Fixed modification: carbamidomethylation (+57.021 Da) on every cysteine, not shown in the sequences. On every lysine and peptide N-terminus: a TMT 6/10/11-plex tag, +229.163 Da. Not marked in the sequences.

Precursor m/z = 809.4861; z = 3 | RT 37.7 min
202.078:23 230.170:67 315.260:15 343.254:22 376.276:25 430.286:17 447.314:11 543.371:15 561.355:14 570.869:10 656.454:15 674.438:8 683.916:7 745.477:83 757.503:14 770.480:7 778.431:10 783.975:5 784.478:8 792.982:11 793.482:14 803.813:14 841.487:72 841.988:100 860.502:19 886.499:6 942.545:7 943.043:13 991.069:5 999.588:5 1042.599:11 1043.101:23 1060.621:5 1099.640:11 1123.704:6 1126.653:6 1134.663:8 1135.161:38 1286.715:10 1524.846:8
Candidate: LSIITINRPESLN(deam)ALNAK
Match confidence: about even, 50%
Competing matches: ISIITINRPESLN(deam)ALNAK (about even, 50%)
The sequence fits with Ile and with Leu.
Ions assigned, taking the likeliest candidate: 230.170 [whole tag] | 315.260 [a1] | 343.254 [b1] | 376.276 [y1] | 430.286 [b2] | 447.314 [y2] | 543.371 [b3] | 561.355 [y3] | 570.869 [b8 2+] | 656.454 [b4] | 674.438 [y4] | 683.916 [b10 2+] | 745.477 [y5] | 757.503 [b5] | 783.975 [b12 2+] | 784.478 [b12 2+ iso1] | 803.813 [precursor-NH3 3+] | 841.487 [b13 2+] | 841.988 [b13 2+ iso1] | 860.502 [y6] | 942.545 [y15 2+] | 943.043 [y15 2+ iso1] | 1042.599 [y17 2+] | 1043.101 [y17 2+ iso1] | 1060.621 [y8] | 1123.704 [b8-NH3] | 1286.715 [y10]

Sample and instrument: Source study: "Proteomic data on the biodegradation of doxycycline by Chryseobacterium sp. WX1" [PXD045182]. The sample originates from Chryseobacterium sp. P567. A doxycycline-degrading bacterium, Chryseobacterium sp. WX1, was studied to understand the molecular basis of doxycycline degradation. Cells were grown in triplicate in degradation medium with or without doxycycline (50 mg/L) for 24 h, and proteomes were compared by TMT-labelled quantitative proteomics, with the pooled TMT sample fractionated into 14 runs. Sample details: strain: WX1; material: cells; time: 24 h; medium: doxycycline degradation medium. For digestion, trypsin was used. Peptides were fragmented with HCD and the spectra were recorded on Orbitrap Exploris 480.